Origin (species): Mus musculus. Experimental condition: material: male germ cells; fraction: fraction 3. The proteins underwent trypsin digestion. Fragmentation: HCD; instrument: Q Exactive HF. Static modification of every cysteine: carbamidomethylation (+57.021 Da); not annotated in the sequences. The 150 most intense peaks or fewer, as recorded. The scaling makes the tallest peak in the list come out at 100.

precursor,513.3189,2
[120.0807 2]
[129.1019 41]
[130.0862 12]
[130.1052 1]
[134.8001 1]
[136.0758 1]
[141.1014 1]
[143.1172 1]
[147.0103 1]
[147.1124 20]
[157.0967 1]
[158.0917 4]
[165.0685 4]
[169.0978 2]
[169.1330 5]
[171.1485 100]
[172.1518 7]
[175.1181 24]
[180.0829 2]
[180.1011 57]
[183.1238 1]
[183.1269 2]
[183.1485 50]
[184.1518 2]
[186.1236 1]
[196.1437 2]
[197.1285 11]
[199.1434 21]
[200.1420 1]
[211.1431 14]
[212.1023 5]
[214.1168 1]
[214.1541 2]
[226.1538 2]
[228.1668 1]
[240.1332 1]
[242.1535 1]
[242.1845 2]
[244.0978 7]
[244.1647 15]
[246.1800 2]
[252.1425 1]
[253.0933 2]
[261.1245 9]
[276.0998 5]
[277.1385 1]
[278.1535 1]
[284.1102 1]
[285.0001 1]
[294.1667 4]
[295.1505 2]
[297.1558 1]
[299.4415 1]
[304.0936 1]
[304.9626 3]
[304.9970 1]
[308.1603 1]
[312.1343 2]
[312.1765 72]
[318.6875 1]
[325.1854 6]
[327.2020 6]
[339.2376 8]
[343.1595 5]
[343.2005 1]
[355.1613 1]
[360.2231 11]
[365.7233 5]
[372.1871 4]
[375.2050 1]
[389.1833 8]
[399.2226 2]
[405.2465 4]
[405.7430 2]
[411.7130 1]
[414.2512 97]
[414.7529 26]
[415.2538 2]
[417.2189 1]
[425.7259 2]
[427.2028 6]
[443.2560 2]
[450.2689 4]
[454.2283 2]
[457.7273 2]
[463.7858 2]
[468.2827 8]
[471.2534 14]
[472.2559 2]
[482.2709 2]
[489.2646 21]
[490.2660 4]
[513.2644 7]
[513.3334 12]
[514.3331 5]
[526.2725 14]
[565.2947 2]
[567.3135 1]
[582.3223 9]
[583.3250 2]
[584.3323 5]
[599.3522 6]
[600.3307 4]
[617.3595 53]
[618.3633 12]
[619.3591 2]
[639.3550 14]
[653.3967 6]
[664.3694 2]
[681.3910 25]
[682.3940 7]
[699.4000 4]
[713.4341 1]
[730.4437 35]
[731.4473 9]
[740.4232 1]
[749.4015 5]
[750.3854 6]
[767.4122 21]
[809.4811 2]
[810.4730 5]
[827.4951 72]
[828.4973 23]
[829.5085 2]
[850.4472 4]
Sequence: VVPLKENVK
Confidence: 0.99
Mods: none
Elemental formula: C47H84N12O13
Calculated mass: 1024.6281 Da
Precursor mass error: -4.7 ppm
Intensity explained: 65%
Backbone bonds with an ion: 8 of 8
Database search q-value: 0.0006
Marked peaks:
m/z 147.1124: y1
m/z 246.1800: y2
m/z 360.2231: y3
m/z 489.2646: y4
m/z 617.3595: y5
m/z 730.4437: y6
m/z 365.7233: y6^2+
m/z 827.4951: y7
m/z 414.2512: y7^2+
m/z 463.7858: y8^2+
m/z 199.1434: b2
m/z 129.1019: y1-H2O
m/z 130.0862: y1-NH3
m/z 343.2005: y3-NH3
m/z 471.2534: y4-H2O
m/z 599.3522: y5-H2O
m/z 600.3307: y5-NH3
m/z 809.4811: y7-H2O
m/z 810.4730: y7-NH3
m/z 405.2465: y7-H2O^2+
m/z 171.1485: a2
m/z 169.1330: internal-VP-CO
m/z 183.1485: internal-PL-CO
m/z 186.1236: internal-NV-CO
m/z 197.1285: internal-VP
m/z 211.1431: internal-PL
m/z 214.1168: internal-NV
m/z 242.1845: internal-LK
m/z 339.2376: internal-PLK
m/z 343.1595: internal-ENV
m/z 372.1871: internal-KEN
m/z 468.2827: internal-PLKE
m/z 582.3223: internal-PLKEN
m/z 681.3910: internal-PLKENV
m/z 130.1052: y1-H2O isotope
m/z 172.1518: a2 isotope
m/z 184.1518: internal-PL-CO isotope
m/z 414.7529: y7^2+ isotope
m/z 415.2538: y7^2+ 2nd isotope
m/z 472.2559: y4-H2O isotope
m/z 490.2660: y4 isotope
m/z 583.3250: internal-PLKEN isotope
m/z 618.3633: y5 isotope
m/z 682.3940: internal-PLKENV isotope
m/z 731.4473: y6 isotope
m/z 828.4973: y7 isotope